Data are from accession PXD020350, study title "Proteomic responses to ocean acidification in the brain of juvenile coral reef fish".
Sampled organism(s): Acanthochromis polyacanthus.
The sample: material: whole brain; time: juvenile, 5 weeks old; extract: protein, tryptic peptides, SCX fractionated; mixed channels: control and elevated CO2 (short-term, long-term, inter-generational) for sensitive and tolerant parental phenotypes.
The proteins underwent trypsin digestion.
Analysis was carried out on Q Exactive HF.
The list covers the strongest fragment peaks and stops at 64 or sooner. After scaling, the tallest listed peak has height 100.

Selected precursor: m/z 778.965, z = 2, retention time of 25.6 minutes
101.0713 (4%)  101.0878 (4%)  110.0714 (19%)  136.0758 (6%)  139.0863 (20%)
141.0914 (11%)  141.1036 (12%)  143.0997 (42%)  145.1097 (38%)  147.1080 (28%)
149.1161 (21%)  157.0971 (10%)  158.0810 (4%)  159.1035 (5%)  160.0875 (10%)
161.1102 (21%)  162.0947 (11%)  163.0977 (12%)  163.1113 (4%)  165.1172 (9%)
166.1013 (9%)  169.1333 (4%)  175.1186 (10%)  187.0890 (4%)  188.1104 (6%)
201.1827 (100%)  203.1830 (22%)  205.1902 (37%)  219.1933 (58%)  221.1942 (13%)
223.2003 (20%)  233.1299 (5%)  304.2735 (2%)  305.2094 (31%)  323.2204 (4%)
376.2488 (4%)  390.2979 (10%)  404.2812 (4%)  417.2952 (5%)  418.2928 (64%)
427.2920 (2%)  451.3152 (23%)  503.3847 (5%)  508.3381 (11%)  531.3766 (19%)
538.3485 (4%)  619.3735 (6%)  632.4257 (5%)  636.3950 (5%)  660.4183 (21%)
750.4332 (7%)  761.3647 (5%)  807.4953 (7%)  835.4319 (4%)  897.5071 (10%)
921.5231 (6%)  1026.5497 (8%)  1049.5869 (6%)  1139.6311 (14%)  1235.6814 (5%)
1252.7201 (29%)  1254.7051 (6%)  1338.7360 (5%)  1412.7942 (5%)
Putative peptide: [+304.2054]-LLEFNQGK[+304.2054]
Confidence: 0.99
Modifications: an iTRAQ 8-plex tag on the N-terminus and an iTRAQ 8-plex tag on K8 | Chemical formula: C57[13C]14H117N17[15N]2O19 | Monoisotopic mass: 1555.9184 Da | Backbone bonds with an ion: 7 of 7
Ions assigned: 101.0713 (imm Q) | 305.2094 (whole tag) | 390.2979 (a1) | 418.2928 (b1) | 451.3152 (y1) | 503.3847 (a2) | 508.3381 (y2) | 531.3766 (b2) | 619.3735 (y3-NH3) | 632.4257 (a3) | 636.3950 (y3) | 660.4183 (b3) | 750.4332 (y4) | 807.4953 (b4) | 897.5071 (y5) | 921.5231 (b5) | 1026.5497 (y6) | 1049.5869 (b6) | 1139.6311 (y7)